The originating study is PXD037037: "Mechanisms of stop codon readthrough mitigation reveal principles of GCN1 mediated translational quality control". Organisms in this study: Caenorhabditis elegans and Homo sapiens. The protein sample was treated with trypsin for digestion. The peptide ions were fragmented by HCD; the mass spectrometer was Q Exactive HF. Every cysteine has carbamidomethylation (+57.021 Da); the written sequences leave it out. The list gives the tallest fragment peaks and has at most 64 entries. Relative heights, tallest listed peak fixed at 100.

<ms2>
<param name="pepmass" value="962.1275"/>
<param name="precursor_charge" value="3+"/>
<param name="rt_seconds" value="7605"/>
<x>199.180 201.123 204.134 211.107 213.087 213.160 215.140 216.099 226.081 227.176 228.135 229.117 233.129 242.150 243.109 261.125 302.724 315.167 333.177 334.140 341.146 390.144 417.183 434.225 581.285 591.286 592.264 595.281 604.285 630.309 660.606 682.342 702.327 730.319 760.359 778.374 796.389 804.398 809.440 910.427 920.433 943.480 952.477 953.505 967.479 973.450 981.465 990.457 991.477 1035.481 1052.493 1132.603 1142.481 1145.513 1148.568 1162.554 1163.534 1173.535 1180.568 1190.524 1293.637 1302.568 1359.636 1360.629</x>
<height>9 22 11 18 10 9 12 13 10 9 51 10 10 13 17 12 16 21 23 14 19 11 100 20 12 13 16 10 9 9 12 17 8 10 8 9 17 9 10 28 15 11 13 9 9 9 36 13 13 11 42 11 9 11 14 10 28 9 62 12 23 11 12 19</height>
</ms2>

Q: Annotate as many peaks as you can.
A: 333.177 = y3 | 434.225 = y4 | 682.342 = y6 | 796.389 = y7 | 910.427 = y8 | 981.465 = y9 | 1052.493 = y10 | 1180.568 = y11 | 1293.637 = y12 | 228.135 = b2 | 315.167 = b3 | 630.309 = b6 | 778.374 = y7-H2O | 1035.481 = y10-NH3 | 1162.554 = y11-H2O | 1163.534 = y11-NH3 | 211.107 = b2-NH3 | 201.123 = int(SL) | 215.140 = int(TL) | 216.099 = int(QS) | 229.117 = int(LD) | 242.150 = int(QI) | 243.109 = int(NQ) | 261.125 = int(LM(+15.99)) | 390.144 = int(M(+15.99)NQ)

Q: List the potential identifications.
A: VQSSLDTQETLM(+15.99)NQIQAANNTFTGEK
Conf.: 99%

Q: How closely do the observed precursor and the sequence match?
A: Error in ppm: +1.7 (calculated m/z 962.1258).

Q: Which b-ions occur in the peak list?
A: b2, b3 and b6.

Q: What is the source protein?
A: Apoptosis-linked gene 2-interacting protein X 1 (alx-1, P34552, Caenorhabditis elegans), residues 621 to 646.